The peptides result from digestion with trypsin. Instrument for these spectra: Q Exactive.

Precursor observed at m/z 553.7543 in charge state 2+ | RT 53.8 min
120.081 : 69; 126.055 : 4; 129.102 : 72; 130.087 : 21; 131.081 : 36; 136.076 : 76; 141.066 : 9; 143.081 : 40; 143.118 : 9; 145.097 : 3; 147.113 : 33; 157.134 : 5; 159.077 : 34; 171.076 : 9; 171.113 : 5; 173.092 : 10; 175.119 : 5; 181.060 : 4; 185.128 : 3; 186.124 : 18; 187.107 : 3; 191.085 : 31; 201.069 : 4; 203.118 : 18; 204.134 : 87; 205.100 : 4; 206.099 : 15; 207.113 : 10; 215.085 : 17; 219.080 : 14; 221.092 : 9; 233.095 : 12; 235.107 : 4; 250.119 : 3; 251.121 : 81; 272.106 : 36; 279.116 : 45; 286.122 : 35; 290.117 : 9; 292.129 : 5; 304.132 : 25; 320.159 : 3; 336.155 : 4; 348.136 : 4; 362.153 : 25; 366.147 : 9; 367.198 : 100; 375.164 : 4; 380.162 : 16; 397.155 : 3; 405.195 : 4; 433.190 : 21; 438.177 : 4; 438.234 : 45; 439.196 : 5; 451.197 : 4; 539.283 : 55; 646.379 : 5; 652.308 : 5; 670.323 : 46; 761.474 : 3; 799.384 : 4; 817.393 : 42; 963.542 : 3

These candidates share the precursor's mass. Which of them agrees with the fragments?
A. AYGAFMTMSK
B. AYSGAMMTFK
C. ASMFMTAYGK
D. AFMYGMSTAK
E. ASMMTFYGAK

ASMFMTAYGK, candidate C.

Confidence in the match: 99%
Peak identities:
m/z 147.11: y1
m/z 204.13: y2
m/z 367.20: y3
m/z 438.23: y4
m/z 539.28: y5
m/z 670.32: y6
m/z 817.39: y7
m/z 159.08: b2
m/z 290.12: b3
m/z 129.10: y1-H2O
m/z 130.09: y1-NH3
m/z 186.12: y2-H2O
m/z 187.11: y2-NH3
m/z 652.31: y6-H2O
m/z 799.38: y7-H2O
m/z 141.07: b2-H2O
m/z 272.11: b3-H2O
m/z 131.08: a2
m/z 145.10: int TA-CO
m/z 173.09: int TA
m/z 191.09: int SM-CO
m/z 201.07: int SM-H2O
m/z 205.10: int MT-CO
m/z 207.11: int AY-CO
m/z 215.09: int MT-H2O
m/z 219.08: int SM
m/z 221.09: int YG
m/z 233.10: int MT
m/z 235.11: int AY
m/z 251.12: int MF-CO
m/z 279.12: int MF
m/z 286.12: int MTA-H2O
m/z 292.13: int AYG
m/z 304.13: int MTA
m/z 336.16: int TAY
m/z 348.14: int SMF-H2O
m/z 362.15: int FMT-H2O
m/z 366.15: int SMF
m/z 380.16: int FMT
m/z 120.08: imm(F)
m/z 136.08: imm(Y)